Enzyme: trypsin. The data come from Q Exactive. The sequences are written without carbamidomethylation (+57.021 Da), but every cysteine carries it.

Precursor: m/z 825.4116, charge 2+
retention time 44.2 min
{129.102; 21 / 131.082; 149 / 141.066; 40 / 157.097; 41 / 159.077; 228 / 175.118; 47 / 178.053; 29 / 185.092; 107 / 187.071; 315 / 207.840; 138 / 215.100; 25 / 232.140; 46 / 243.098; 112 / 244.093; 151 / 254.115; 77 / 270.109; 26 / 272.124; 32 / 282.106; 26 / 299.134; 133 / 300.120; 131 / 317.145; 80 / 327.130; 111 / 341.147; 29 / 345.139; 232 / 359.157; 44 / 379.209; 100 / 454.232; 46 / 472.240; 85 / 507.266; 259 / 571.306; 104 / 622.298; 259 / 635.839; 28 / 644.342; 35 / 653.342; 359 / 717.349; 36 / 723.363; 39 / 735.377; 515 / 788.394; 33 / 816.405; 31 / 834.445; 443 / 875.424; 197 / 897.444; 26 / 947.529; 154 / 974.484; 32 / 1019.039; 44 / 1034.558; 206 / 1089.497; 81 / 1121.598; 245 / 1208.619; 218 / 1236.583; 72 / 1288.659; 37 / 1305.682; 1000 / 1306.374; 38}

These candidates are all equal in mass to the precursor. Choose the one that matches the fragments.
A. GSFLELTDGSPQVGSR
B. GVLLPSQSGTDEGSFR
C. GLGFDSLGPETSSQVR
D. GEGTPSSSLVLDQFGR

Option D.

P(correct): 99%
Fragment matches:
mz,ion
157.10,int PS-CO
159.08,a2
175.12,y1
185.09,int PS
187.07,b2
232.14,y2
244.09,b3
254.12,int PSS-H2O
272.12,int PSS
317.15,a4
327.13,b4-H2O
345.14,b4
359.16,int PSSS
379.21,y3
472.24,int PSSSL
507.27,y4
571.31,int PSSSLV
622.30,y5
644.34,y12-H2O^2
653.34,y12^2
723.36,y14-H2O^2
735.38,y6
788.39,y15-NH3^2
816.41,precursor-H2O^2
834.45,y7
947.53,y8
1034.56,y9
1121.60,y10
1208.62,y11
1288.66,y12-NH3
1305.68,y12
Likely also present: LATEFDVSAEADNLR (2+, m/z 825.90): y6 717.35, y8 875.42, y9 974.48, y11 1236.58